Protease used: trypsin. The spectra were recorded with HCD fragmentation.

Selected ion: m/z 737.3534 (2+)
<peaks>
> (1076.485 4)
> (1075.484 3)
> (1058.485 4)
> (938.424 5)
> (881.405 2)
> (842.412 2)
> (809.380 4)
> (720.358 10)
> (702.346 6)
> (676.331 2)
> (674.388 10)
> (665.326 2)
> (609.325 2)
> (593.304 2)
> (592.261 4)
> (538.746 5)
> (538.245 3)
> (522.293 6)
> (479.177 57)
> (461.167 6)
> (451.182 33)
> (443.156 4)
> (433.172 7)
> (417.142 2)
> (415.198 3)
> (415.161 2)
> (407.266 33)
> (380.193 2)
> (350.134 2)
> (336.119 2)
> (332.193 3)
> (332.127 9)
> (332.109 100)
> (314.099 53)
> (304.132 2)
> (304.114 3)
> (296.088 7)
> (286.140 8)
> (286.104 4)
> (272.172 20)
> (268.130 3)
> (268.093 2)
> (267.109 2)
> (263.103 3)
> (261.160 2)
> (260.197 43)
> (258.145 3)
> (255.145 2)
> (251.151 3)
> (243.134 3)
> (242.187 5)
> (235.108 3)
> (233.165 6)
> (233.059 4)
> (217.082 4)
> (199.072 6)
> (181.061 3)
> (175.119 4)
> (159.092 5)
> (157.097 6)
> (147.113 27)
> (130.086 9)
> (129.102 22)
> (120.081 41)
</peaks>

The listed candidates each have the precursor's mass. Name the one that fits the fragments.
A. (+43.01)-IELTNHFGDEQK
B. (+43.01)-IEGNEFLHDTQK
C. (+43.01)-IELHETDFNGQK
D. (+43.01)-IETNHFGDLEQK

C, peptide (+43.01)-IELHETDFNGQK. b and y ions with a match: 5 for A, 3 for B, 11 for C and 3 for D.

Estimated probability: 0.99
Interpreted peaks: 120.081 [Imm-F], 147.113 [y1], 129.102 [a1], 130.086 [y1-NH3], 286.140 [b2], 157.097 [b1], 938.424 [y8], 809.380 [y7], 538.245 [y9^2], 1075.484 [y9], 332.193 [y3], 268.130 [b2-H2O], 258.145 [a2], 380.193 [internal ELH], 593.304 [y5], 881.405 [b7], 665.326 [b5]